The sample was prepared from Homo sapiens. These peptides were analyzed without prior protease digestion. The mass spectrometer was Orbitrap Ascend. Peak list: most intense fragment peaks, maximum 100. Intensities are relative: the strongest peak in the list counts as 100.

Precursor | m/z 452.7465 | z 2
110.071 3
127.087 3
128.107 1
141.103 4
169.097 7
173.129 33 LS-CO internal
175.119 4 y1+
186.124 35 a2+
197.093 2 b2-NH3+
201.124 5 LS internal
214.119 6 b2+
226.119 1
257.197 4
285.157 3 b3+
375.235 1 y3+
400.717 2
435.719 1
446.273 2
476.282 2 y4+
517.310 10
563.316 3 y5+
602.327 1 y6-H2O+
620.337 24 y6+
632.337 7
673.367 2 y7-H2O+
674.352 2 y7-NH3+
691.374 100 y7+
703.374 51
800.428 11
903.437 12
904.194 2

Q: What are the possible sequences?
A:
* NVAGSTLSR (99%)

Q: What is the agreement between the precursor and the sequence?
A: Against the calculated m/z of 452.7460, the error is +1.2 ppm.

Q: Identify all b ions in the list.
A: b2 and b3.

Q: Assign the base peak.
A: The ion y7+ accounts for m/z 691.374: the last 7 residues (AGSTLSR), charge 1+.

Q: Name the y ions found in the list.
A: y1, y3, y4, y5, y6 and y7.